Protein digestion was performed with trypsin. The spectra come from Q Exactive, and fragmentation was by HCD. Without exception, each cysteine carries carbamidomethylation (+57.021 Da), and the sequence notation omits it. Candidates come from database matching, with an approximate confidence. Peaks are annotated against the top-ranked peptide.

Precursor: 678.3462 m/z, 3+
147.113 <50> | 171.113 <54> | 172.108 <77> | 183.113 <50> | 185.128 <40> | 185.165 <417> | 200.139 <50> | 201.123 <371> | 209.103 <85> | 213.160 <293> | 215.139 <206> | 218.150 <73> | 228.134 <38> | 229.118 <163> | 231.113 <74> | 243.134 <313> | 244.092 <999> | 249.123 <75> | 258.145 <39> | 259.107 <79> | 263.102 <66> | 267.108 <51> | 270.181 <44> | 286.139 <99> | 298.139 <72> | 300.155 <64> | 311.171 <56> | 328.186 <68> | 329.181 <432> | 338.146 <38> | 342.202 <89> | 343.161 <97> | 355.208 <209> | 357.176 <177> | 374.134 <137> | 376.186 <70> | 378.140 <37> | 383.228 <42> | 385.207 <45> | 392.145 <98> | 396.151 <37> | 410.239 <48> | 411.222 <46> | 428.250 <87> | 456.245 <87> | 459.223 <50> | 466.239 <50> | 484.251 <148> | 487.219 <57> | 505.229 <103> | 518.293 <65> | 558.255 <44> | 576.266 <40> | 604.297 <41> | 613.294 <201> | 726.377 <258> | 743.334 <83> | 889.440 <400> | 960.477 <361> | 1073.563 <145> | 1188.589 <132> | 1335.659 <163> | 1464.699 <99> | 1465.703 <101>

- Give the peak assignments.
  147.113: y1 +K
218.150: y2 +A
355.208: y3 +H
484.251: y4 +E
613.294: y5 +E
726.377: y6 +L
889.440: y7 +Y
1188.589: y10 +DLA
1335.659: y11 +F
1464.699: y12 +E
244.092: b3 +AGD
357.176: b4 +I
456.245: b5 +V
200.139: y2-18
201.123: y2-17
466.239: y4-18
329.181: a4
428.250: a5
185.128: int(LA)
185.165: int(IV-28)
209.103: int(HA)
213.160: int(IV)
215.139: int(IE-28)
229.118: int(DI)
243.134: int(IE)
263.102: int(FD)
267.108: int(EH)
286.139: int(GDI)
300.155: int(DLA)
328.186: int(DIV)
338.146: int(EHA)
342.202: int(VIE)
374.134: int(EFD-18)
376.186: int(FDL)
378.140: int(EEH-18)
385.207: int(GDIV)
392.145: int(EFD)
396.151: int(EEH)
505.229: int(IEFD)
1465.703: y12 M+1

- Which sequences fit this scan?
  1. AGDIVIEFDLAYLEEHAK, firm

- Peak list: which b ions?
  b3, b4 and b5.

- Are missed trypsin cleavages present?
  The peptide contains none.